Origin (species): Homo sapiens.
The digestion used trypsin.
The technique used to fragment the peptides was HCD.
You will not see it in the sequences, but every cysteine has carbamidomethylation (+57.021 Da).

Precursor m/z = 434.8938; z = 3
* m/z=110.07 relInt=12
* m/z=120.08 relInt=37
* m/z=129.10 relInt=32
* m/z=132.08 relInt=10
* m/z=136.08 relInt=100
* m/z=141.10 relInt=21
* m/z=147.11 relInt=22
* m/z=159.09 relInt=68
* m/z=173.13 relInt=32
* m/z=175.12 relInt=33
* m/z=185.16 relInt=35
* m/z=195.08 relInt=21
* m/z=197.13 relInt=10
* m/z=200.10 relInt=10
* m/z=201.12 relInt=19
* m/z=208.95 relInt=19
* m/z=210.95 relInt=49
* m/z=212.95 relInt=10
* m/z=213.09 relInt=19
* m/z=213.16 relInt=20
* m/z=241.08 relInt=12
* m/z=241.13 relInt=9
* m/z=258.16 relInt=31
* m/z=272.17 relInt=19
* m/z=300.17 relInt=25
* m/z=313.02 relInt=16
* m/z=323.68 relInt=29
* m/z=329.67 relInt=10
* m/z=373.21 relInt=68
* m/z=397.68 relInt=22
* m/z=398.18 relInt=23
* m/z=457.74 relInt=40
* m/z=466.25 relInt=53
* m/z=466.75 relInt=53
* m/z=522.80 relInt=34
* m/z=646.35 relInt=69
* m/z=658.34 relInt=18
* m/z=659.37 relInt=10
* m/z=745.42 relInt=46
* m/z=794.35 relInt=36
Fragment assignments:
147.11: y1 +K
646.35: y5
323.68: y5(2+)
745.42: y6 +V
373.21: y6(2+)
466.25: y7(2+) +W
522.80: y8(2+) +L
129.10: y1-H2O
457.74: y7-NH3(2+)
241.08: b2-H2O
159.09: immonium W
466.75: y7(2+) M+1
Sequence: EQ[+0.9840]LWVDQQKK (secure, 99%)
Modified residues: deamidation on Q2 | Chemical formula: C58H91N15O19 | Theoretical neutral mass: 1301.6616 Da | Mass error: -1.5 ppm | Matched intensity: 44% | Bonds covered: 5 of 9 | Observed mass: 1301.660 Da